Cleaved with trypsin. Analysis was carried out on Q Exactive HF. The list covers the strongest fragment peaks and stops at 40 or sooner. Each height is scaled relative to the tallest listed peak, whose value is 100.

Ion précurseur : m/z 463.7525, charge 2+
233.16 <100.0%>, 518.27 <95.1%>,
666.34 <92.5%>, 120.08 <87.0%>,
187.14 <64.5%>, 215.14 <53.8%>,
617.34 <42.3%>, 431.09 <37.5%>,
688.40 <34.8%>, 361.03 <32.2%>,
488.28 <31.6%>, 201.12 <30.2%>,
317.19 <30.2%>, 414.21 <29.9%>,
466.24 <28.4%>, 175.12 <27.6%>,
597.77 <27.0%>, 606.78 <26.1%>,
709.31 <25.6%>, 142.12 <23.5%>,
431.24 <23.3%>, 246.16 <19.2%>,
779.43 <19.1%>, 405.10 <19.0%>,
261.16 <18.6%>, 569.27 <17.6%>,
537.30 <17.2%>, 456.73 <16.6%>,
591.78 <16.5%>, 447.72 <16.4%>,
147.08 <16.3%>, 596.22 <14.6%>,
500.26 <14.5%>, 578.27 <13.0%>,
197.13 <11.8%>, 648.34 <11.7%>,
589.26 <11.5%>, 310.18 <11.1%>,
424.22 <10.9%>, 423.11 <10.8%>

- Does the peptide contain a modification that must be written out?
  No, nothing to report.

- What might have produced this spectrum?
  FIELNYK
Assignment confidence: secure

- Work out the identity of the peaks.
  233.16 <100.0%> [a2], 518.27 <95.1%> [?],
666.34 <92.5%> [y5], 120.08 <87.0%> [imm F],
187.14 <64.5%> [?], 215.14 <53.8%> [?],
617.34 <42.3%> [?], 431.09 <37.5%> [?],
688.40 <34.8%> [?], 361.03 <32.2%> [?],
488.28 <31.6%> [?], 201.12 <30.2%> [?],
317.19 <30.2%> [?], 414.21 <29.9%> [?],
466.24 <28.4%> [?], 175.12 <27.6%> [?],
597.77 <27.0%> [?], 606.78 <26.1%> [?],
709.31 <25.6%> [?], 142.12 <23.5%> [?],
431.24 <23.3%> [?], 246.16 <19.2%> [?],
779.43 <19.1%> [y6], 405.10 <19.0%> [?],
261.16 <18.6%> [b2], 569.27 <17.6%> [?],
537.30 <17.2%> [y4], 456.73 <16.6%> [?],
591.78 <16.5%> [?], 447.72 <16.4%> [?],
147.08 <16.3%> [?], 596.22 <14.6%> [?],
500.26 <14.5%> [?], 578.27 <13.0%> [?],
197.13 <11.8%> [?], 648.34 <11.7%> [y5-H2O],
589.26 <11.5%> [?], 310.18 <11.1%> [y2],
424.22 <10.9%> [y3], 423.11 <10.8%> [?]